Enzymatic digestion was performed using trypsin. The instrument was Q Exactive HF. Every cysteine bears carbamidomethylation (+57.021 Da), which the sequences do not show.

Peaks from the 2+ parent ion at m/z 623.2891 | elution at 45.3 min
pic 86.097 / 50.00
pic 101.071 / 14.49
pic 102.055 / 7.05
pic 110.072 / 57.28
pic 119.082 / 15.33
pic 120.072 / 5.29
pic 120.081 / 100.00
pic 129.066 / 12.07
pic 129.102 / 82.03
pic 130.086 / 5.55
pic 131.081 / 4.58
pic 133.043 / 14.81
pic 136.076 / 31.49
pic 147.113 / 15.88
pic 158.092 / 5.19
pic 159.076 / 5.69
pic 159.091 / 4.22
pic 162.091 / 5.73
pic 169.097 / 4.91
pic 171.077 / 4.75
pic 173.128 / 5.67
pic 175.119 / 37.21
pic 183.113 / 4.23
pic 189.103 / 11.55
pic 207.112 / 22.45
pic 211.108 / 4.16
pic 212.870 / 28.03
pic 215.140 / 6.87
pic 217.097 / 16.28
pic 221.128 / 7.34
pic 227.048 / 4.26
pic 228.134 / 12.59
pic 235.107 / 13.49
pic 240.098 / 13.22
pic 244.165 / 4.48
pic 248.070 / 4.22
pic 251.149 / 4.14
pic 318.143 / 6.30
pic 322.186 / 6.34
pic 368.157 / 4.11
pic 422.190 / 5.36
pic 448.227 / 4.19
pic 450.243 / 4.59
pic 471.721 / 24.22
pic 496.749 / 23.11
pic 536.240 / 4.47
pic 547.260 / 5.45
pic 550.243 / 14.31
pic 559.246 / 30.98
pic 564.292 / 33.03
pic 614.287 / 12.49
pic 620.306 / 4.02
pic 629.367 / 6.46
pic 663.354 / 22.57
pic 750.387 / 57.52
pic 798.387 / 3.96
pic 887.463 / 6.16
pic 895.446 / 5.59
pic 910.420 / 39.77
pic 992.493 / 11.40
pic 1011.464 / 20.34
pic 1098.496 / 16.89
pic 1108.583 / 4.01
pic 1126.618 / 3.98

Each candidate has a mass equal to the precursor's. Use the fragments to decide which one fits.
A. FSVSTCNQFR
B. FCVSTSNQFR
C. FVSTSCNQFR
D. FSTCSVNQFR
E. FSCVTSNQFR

Answer: D, FSTCSVNQFR.

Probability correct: 99%
Interpreted peaks: imm(F) (120.081); y6 (750.387); y7 (910.420); y1 (175.119); y4 (564.292); y5 (663.354); a2 (207.112); y8 (1011.464); y9 (1098.496); b2-H2O (217.097); imm(C(cam)) (133.043); imm(Q) (101.071); b2 (235.107); precursor-H2O²⁺ (614.287); y2 (322.186); b3-H2O (318.143); y4-NH3 (547.260); y1-NH3 (158.092); y3 (450.243); internal CS (248.070)